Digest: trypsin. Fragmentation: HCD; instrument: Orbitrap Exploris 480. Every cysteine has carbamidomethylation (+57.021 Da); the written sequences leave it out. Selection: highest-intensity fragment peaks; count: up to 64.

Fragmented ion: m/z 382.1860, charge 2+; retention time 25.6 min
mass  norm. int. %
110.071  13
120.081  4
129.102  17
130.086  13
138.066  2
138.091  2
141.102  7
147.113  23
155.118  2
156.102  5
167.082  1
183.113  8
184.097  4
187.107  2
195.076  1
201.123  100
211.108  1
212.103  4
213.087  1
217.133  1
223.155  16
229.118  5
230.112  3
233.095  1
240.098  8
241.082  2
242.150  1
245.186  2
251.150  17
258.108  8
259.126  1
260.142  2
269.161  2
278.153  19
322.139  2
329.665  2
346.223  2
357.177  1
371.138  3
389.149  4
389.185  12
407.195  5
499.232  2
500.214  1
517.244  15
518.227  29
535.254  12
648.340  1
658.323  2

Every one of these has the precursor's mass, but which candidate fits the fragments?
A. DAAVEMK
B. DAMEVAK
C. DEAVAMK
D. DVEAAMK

A, peptide DAAVEMK. Ion types: b and y; matched: 6 for A, 2 for B, 3 for C and 3 for D.

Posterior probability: 98%
Assigned peaks:
y(1): 147.113
y(2): 278.153
y(3): 407.195
y(6): 648.340
b(3): 258.108
b(4): 357.177
y(1)-H2O: 129.102
y(1)-NH3: 130.086
y(2)-H2O: 260.142
y(3)-H2O: 389.185
b(3)-H2O: 240.098
a(3): 230.112
AAV internal: 242.150